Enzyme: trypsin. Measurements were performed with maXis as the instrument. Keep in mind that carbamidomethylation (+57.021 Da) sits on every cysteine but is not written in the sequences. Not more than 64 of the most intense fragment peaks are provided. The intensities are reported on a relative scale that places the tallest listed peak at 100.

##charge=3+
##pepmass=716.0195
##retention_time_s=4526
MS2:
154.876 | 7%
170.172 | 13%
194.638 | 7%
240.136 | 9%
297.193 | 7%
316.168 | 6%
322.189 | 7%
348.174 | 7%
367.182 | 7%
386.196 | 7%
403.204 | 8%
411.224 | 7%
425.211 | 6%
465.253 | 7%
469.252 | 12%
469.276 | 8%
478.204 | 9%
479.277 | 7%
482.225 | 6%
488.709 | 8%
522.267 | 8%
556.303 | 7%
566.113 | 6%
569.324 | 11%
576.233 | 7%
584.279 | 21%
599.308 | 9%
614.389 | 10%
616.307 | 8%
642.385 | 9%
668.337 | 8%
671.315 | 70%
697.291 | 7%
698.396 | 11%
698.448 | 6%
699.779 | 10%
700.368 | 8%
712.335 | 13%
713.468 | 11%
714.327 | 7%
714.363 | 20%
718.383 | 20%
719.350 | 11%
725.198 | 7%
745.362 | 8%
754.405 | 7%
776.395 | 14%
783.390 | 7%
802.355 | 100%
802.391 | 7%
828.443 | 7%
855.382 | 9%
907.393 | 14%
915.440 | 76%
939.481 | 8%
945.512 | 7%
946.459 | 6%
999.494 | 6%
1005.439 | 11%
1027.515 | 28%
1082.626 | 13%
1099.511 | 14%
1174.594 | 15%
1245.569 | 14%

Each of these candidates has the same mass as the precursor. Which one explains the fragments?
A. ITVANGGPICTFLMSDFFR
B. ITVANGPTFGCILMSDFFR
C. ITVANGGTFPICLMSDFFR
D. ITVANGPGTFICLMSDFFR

Answer: B

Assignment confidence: 99%
Assignments:
- 322.189: y2
- 469.252: y3
- 556.303: b6
- 584.279: y4
- 671.315: y5
- 754.405: b8
- 802.355: y6
- 915.440: y7
- 1245.569: y10